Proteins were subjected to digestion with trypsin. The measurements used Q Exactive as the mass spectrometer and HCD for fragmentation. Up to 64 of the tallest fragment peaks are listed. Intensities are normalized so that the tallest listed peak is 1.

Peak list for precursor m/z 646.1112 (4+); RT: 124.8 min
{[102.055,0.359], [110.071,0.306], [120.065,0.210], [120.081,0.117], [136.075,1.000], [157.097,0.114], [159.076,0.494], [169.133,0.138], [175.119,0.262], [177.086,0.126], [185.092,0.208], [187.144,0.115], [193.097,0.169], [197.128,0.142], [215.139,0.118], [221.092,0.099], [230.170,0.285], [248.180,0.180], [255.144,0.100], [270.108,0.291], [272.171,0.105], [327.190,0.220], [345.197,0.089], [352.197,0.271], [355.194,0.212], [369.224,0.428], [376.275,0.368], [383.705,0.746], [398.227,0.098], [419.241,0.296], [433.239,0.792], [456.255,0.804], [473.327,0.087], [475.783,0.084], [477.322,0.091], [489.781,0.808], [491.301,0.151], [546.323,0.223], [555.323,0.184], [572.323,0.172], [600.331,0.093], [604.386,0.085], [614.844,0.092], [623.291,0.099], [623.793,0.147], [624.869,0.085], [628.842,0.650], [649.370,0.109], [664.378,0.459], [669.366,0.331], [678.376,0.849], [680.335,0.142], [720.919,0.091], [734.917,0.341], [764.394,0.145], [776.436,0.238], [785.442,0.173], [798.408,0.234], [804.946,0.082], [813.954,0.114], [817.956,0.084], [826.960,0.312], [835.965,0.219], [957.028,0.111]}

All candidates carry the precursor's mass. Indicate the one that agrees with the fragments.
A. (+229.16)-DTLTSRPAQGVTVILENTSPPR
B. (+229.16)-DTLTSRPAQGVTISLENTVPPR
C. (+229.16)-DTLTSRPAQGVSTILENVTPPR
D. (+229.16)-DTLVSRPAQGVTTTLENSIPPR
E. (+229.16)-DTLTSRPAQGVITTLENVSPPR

It's E: (+229.16)-DTLTSRPAQGVITTLENVSPPR.

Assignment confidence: 0.99
Fragment ions:
| m/z | ion |
|---|---|
| 102.055 | imm. E |
| 175.119 | y1 |
| 230.170 | tag ion |
| 255.144 | y2-NH3 |
| 272.171 | y2 |
| 345.197 | b1 |
| 352.197 | y3-NH3 |
| 369.224 | y3 |
| 456.255 | y4 |
| 555.323 | y5 |
| 600.331 | b9^2+ |
| 628.842 | b10^2+ |
| 669.366 | y6 |
| 678.376 | b11^2+ |
| 734.917 | b12^2+ |
| 776.436 | b13-H2O^2+ |
| 785.442 | b13^2+ |
| 798.408 | y7 |
| 826.960 | b14-H2O^2+ |
| 835.965 | b14^2+ |
| 957.028 | b16^2+ |